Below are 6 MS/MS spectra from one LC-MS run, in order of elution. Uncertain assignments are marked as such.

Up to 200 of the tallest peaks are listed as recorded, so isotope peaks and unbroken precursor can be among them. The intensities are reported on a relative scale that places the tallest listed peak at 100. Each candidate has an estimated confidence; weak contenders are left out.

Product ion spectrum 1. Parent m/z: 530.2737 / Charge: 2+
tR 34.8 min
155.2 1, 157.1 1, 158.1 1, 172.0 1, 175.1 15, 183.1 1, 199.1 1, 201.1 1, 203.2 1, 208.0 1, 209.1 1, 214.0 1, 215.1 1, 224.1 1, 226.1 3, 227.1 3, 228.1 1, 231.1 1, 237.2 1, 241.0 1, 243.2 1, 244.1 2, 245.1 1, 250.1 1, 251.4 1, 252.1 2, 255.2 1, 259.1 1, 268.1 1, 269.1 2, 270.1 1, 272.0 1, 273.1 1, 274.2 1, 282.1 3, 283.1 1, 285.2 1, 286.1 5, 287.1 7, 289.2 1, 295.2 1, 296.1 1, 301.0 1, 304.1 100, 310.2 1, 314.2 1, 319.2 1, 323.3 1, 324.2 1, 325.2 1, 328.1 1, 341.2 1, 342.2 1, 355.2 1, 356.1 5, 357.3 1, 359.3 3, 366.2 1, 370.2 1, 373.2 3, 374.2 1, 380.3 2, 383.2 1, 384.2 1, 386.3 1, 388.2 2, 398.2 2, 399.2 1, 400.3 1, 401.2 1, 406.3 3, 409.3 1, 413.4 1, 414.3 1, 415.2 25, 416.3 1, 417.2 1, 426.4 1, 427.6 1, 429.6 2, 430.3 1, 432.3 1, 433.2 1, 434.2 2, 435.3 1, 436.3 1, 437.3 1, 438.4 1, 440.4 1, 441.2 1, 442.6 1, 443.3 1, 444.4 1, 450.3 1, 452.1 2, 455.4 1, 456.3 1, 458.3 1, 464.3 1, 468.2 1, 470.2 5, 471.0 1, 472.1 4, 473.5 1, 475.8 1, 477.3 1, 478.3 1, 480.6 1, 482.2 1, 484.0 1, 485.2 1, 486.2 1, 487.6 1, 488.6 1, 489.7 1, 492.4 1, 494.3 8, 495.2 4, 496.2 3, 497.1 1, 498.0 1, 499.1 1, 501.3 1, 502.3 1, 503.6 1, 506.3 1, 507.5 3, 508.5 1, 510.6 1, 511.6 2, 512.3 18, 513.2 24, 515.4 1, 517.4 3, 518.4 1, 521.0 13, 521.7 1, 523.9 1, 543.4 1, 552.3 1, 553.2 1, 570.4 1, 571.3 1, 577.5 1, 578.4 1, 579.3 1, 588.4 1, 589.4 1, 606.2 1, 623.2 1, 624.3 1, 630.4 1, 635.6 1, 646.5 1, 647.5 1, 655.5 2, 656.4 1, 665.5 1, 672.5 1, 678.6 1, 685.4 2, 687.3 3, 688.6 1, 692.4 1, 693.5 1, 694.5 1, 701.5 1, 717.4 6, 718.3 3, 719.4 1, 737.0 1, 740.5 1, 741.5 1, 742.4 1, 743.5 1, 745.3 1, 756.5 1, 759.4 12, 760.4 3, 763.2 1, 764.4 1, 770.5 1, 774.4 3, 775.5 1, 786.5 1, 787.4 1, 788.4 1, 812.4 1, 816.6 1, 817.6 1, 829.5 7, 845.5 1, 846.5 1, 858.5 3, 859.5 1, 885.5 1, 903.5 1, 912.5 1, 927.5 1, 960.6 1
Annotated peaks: 175.1 y1 | 517.4 y4 | 687.3 y6 | 774.4 y7 | 286.1 b3 | 373.2 b4 | 269.1 b3-NH3 | 356.1 b4-NH3 | 521.0 precursor-H2O²⁺ | 357.3 b4-NH3 iso1 | 374.2 b4 iso1 | 518.4 y4 iso1 | 775.5 y7 iso1
Proposed peptide: VGESGLEVNR - 90%
Mods: none; Theoretical neutral mass: 1058.5356 Da; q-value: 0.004; Source protein: NADH dehydrogenase-like protein YjlD (yjlD, P80861); Position in protein: 264-273

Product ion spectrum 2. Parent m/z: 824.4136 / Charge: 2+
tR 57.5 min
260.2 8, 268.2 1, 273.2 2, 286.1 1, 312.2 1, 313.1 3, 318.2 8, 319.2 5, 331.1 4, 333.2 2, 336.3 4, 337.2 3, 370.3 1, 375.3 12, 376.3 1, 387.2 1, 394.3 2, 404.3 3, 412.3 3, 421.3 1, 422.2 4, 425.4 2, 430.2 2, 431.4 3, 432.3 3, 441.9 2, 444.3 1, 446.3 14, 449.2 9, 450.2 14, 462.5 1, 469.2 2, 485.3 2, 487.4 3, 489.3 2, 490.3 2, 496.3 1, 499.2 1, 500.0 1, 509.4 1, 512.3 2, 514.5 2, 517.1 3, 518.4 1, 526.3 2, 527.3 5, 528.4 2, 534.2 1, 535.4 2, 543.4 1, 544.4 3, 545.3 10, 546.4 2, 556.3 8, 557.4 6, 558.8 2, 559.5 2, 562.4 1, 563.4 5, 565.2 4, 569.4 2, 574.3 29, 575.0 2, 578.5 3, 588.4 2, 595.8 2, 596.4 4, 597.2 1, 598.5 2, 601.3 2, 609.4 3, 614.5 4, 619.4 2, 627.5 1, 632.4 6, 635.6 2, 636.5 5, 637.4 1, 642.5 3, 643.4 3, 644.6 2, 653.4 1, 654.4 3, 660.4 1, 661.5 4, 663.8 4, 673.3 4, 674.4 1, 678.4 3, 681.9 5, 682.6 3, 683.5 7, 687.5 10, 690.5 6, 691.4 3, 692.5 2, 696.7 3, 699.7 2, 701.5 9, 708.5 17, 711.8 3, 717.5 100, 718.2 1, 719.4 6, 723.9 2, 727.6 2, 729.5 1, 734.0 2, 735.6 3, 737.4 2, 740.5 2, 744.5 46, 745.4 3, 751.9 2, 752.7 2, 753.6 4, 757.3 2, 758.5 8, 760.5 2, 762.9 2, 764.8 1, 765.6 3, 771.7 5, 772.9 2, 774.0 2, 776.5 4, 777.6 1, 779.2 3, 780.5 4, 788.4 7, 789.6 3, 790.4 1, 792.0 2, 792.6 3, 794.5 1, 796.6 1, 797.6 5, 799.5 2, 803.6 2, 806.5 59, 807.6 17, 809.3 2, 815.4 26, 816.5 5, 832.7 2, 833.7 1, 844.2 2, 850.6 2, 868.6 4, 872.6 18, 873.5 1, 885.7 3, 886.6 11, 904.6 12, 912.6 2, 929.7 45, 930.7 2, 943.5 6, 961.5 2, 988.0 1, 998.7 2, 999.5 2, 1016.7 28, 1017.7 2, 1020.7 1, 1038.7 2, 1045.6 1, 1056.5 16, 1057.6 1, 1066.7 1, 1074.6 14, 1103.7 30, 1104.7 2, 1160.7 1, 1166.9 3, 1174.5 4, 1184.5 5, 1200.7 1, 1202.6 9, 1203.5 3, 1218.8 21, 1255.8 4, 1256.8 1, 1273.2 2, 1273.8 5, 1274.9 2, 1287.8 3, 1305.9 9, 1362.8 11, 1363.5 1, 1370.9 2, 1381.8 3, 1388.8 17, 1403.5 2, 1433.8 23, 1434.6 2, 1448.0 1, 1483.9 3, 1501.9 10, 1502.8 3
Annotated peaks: 260.2 y2 | 375.3 y3 | 446.3 y4 | 574.3 y5 | 687.5 y6 | 744.5 y7 | 872.6 y9 | 929.7 y10 | 1016.7 y11 | 1103.7 y12 | 1218.8 y13 | 1305.9 y14 | 1362.8 y15 | 1433.8 y16 | 717.5 y16²⁺ | 545.3 b6 | 632.4 b7 | 719.4 b8 | 776.5 b9 | 904.6 b11 | 961.5 b12 | 1074.6 b13 | 1202.6 b14 | 1273.8 b15 | 1388.8 b16 | 1501.9 b17 | 797.6 y8-H2O | 998.7 y11-H2O | 1287.8 y14-H2O | 708.5 y16-H2O²⁺ | 412.3 b5-H2O | 527.3 b6-H2O | 614.5 b7-H2O | 701.5 b8-H2O | 758.5 b9-H2O | 886.6 b11-H2O | 943.5 b12-H2O | 1483.9 b17-H2O | 376.3 y3 iso1 | 528.4 b6-H2O iso1 | 546.4 b6 iso1 | 745.4 y7 iso1 | 777.6 b9 iso1 | 873.5 y9 iso1 | 930.7 y10 iso1 | 1017.7 y11 iso1 | 1104.7 y12 iso1 | 1203.5 b14 iso1 | 1274.9 b15 iso1 | 1434.6 y16 iso1 | 1502.8 b17 iso1
Proposed peptide: TIAGSDSSGGAGIQADLK - 99%
Mods: none; Theoretical neutral mass: 1646.8111 Da; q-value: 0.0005; Source protein: Pyridoxine kinase (pdxK, P39610); Position in protein: 8-25

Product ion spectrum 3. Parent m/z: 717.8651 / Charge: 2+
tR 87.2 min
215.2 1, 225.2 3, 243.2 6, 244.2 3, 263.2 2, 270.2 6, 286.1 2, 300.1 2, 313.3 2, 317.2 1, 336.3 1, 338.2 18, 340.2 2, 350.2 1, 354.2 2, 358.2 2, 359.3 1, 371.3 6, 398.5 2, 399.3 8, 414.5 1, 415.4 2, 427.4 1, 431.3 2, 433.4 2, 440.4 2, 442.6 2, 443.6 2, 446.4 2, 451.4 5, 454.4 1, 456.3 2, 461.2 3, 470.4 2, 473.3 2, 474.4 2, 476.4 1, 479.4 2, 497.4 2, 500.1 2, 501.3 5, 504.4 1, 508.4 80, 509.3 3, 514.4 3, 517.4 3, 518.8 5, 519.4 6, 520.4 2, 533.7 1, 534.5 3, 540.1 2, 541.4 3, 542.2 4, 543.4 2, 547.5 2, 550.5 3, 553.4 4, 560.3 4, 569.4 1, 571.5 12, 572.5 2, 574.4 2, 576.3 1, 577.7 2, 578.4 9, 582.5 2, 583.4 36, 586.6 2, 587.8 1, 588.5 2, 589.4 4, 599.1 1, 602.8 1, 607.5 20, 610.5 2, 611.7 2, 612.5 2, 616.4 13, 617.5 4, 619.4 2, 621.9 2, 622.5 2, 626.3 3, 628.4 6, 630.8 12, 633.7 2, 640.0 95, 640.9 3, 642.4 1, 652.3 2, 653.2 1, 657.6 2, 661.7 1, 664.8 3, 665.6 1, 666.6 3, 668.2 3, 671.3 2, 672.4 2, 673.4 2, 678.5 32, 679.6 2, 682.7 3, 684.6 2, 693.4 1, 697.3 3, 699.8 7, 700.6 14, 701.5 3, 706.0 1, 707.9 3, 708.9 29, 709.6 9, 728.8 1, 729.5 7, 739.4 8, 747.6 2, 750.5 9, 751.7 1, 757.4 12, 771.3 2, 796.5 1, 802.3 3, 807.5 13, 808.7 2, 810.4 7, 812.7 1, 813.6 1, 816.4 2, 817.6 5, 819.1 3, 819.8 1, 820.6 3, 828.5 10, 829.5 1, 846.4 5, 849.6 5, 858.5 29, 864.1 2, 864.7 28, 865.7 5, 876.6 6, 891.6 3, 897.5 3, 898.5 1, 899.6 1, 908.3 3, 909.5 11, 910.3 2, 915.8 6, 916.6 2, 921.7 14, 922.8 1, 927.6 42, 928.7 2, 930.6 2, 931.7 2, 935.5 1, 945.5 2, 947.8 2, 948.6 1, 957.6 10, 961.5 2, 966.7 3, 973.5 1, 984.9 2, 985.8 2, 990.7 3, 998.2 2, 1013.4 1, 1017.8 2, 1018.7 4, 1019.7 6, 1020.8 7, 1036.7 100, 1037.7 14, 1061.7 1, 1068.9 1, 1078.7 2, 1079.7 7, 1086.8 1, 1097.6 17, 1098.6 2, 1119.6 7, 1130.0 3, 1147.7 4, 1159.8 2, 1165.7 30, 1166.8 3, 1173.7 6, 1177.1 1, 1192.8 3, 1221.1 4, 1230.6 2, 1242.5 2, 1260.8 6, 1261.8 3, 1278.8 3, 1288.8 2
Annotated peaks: 338.2 y2 | 451.4 y3 | 508.4 y4 | 607.5 y5 | 678.5 y6 | 807.5 y7 | 864.7 y8 | 921.7 y9 | 1036.7 y10 | 1165.7 y11 | 583.4 y11²⁺ | 1278.8 y12 | 640.0 y12²⁺ | 270.2 b3 | 399.3 b4 | 514.4 b5 | 571.5 b6 | 628.4 b7 | 757.4 b8 | 828.5 b9 | 927.6 b10 | 1097.6 b12 | 1147.7 y11-H2O | 553.4 b6-H2O | 610.5 b7-H2O | 739.4 b8-H2O | 810.4 b9-H2O | 909.5 b10-H2O | 1079.7 b12-H2O | 708.9 precursor-H2O²⁺ | 509.3 y4 iso1 | 572.5 b6 iso1 | 679.6 y6 iso1 | 808.7 y7 iso1 | 829.5 b9 iso1 | 865.7 y8 iso1 | 910.3 b10-H2O iso1 | 922.8 y9 iso1 | 928.7 b10 iso1 | 1037.7 y10 iso1 | 1098.6 b12 iso1 | 1166.8 y11 iso1
Proposed peptide: GVLEN(+0.98)GGEAVGLYR - 99%
Mods: deamidation on N5; Theoretical neutral mass: 1433.7151 Da; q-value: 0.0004; Source protein: Phosphoenolpyruvate-protein phosphotransferase (ptsI, P08838); Position in protein: 283-296

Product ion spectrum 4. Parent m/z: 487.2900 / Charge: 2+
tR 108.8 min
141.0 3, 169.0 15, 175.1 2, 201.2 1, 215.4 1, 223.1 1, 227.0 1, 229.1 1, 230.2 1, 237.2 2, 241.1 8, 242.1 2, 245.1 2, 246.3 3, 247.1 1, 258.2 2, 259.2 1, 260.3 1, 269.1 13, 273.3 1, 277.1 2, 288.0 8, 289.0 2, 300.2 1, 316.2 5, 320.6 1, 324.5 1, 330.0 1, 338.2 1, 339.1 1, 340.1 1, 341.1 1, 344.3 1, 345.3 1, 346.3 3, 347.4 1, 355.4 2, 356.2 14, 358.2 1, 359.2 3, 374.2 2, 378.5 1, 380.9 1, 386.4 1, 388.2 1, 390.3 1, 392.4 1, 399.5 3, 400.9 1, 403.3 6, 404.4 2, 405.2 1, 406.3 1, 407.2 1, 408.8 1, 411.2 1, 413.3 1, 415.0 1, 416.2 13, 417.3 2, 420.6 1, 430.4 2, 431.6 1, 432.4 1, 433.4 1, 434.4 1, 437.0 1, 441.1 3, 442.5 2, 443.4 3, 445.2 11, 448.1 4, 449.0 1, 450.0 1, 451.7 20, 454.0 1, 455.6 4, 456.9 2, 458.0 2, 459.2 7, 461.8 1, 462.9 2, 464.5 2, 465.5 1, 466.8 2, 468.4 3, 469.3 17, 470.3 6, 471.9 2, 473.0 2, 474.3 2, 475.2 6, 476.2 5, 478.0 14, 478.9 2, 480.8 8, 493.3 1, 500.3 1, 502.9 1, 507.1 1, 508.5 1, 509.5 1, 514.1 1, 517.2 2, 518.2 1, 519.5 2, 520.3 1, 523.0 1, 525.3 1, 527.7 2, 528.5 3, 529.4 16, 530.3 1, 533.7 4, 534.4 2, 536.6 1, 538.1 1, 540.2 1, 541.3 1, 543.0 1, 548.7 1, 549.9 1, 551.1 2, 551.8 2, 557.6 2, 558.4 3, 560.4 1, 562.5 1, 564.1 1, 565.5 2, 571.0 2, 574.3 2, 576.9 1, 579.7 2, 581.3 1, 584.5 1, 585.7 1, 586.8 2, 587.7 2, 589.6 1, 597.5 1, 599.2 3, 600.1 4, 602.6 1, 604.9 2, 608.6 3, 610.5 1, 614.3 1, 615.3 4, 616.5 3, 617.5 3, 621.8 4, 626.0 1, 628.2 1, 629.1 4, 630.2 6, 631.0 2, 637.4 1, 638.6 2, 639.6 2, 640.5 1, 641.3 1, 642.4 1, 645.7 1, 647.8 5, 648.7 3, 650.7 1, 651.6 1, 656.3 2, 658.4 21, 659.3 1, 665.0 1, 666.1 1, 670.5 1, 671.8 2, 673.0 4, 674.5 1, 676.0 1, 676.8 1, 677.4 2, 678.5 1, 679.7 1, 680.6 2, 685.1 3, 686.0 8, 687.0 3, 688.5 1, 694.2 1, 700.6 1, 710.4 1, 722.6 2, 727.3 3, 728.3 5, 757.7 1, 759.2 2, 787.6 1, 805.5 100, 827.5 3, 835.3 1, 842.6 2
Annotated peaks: 246.3 y2 | 359.2 y3 | 416.2 y4 | 529.4 y5 | 658.4 y6 | 805.5 y7 | 169.0 b2 | 316.2 b3 | 445.2 b4 | 615.3 b6 | 728.3 b7 | 827.5 b8 | 141.0 a2 | 417.3 y4 iso1 | 530.3 y5 iso1 | 659.3 y6 iso1
Proposed peptide: (+26.02)-AAFEIGLVK - 85%
Mods: an acetaldehyde adduct on the N-terminus; Theoretical neutral mass: 972.5644 Da; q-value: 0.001; Source protein: Benzaldehyde dehydrogenase YfmT (yfmT, O06478); Position in protein: 102-110

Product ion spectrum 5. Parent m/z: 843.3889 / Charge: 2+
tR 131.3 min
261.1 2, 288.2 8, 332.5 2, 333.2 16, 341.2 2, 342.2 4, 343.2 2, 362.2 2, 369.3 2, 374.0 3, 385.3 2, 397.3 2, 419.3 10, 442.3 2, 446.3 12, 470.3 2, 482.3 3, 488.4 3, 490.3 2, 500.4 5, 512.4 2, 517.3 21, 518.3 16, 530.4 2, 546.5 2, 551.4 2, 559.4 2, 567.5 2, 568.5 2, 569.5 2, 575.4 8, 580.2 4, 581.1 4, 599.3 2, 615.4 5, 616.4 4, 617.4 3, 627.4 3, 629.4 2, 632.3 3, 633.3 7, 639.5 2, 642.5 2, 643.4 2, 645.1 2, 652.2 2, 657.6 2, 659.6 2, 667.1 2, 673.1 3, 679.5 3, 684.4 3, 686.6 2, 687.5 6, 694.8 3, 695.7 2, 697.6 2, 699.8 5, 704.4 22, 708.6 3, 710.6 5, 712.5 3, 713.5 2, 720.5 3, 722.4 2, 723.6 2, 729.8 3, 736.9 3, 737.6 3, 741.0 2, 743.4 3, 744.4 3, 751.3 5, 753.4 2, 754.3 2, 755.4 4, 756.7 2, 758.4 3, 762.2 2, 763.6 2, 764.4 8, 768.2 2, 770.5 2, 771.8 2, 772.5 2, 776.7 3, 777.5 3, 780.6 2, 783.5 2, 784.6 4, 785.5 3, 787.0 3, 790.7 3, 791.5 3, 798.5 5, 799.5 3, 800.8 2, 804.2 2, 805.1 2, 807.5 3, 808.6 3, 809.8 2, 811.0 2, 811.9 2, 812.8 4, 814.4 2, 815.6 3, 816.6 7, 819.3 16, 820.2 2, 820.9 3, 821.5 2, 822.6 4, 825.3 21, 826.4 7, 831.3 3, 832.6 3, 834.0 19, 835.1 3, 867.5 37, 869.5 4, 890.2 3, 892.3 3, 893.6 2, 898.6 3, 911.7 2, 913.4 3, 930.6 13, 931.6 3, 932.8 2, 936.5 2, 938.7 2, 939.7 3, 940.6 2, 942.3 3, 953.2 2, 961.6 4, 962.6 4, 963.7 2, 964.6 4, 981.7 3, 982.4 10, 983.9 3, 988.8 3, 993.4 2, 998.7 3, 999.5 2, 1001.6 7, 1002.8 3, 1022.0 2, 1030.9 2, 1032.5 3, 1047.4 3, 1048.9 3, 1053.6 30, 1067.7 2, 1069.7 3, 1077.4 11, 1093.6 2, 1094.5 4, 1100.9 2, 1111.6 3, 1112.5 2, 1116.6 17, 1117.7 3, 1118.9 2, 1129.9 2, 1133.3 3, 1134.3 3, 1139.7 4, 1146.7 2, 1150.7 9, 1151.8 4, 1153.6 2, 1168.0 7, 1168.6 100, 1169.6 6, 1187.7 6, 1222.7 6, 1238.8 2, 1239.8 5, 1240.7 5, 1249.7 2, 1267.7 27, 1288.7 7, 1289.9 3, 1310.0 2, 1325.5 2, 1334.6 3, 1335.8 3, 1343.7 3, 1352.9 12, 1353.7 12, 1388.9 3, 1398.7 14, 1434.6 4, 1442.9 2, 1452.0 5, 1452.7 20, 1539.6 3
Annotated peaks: 333.2 y3 | 446.3 y4 | 575.4 y5 | 704.4 y6 | 867.5 y7 | 1053.6 y8 | 1168.6 y9 | 1267.7 y10 | 1398.7 y11 | 764.4 y12²⁺ | 288.2 b3 | 419.3 b4 | 518.3 b5 | 633.3 b6 | 819.3 b7 | 982.4 b8 | 1353.7 b11 | 1452.7 b12 | 615.4 b6-H2O | 1093.6 b9-H2O | 1434.6 b12-H2O | 490.3 a5 | 820.2 b7 iso1 | 1169.6 y9 iso1
Proposed peptide: SAEMVDWYEELVSK - 99%
Mods: none; Theoretical neutral mass: 1684.7654 Da; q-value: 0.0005; Source protein: Enolase (eno, P37869); Position in protein: 267-280

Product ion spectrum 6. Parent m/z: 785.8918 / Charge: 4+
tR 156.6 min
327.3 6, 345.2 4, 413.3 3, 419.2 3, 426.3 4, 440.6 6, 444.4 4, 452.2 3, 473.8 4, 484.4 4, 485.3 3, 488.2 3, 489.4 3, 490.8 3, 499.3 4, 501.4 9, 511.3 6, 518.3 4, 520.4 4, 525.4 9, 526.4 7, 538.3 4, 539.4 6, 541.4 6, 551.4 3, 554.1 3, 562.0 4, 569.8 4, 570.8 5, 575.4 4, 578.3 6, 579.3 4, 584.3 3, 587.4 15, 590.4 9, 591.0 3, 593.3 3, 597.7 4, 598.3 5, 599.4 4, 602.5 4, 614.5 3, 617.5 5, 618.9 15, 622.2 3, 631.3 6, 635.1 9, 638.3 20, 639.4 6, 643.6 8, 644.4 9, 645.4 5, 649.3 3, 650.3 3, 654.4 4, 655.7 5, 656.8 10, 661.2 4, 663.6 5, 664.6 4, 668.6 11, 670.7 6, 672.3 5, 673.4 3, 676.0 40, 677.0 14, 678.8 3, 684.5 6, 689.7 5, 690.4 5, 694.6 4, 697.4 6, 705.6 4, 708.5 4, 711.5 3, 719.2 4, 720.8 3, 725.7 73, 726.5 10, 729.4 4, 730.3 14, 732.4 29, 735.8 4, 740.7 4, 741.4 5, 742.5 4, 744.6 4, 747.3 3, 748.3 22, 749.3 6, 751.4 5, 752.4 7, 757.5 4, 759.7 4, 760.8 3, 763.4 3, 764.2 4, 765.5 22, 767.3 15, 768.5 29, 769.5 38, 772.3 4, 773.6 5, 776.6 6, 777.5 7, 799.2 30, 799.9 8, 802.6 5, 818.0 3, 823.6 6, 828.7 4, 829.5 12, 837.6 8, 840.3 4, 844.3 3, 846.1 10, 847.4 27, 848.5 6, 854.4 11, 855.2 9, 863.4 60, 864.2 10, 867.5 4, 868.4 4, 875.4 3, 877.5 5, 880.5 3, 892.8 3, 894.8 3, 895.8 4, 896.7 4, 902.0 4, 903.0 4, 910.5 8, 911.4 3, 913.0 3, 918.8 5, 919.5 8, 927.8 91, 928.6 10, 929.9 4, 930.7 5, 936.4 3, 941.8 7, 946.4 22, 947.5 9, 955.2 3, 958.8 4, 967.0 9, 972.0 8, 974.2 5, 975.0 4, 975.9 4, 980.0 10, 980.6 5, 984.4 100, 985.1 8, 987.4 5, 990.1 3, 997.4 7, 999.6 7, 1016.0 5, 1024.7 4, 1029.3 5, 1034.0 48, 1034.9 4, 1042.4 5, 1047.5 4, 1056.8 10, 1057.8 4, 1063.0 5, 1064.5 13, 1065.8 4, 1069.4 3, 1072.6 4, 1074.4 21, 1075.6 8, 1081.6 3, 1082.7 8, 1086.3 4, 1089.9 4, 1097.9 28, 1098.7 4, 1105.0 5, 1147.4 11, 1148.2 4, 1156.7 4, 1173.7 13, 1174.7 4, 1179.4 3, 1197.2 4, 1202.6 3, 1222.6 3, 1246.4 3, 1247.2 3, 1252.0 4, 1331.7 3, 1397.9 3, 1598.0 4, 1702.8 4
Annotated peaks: 880.5 y7 | 590.4 y10²⁺ | 618.9 y11²⁺ | 725.7 y13²⁺ | 863.4 y15²⁺ | 927.8 y16²⁺ | 984.4 y17²⁺ | 656.8 y17³⁺ | 1034.0 y18²⁺ | 1097.9 y19²⁺ | 732.4 y19³⁺ | 765.5 y20³⁺ | 419.2 b4 | 649.3 b6 | 748.3 b7 | 847.4 b8 | 946.4 b9 | 1173.7 b11 | 587.4 b11²⁺ | 846.1 b15²⁺ | 730.3 b7-H2O | 749.3 b7 iso1 | 848.5 b8 iso1 | 947.5 b9 iso1 | 1174.7 b11 iso1
Proposed peptide: SDTDTEVVVQVIEQFVN(+0.98)GGLETEEAFRK - 70%; or SDTDTEVVVQVIEQ(+0.98)FVNGGLETEEAFRK - 5%; or SDTDTEVVVQVIEQFVNGGLETEEAFRK at M+1 - 5%

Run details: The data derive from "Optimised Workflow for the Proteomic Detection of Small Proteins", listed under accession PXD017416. Sample origin: Bacillus subtilis subsp. subtilis str. 168. Recorded for this sample: strain: 168 trp+; material: cells; extract: trypsin digest; method: LTQ Orbitrap Elite, CID. Protease: trypsin. Dissociation method: CID. Expect fragment mass errors of up to 0.5 m/z.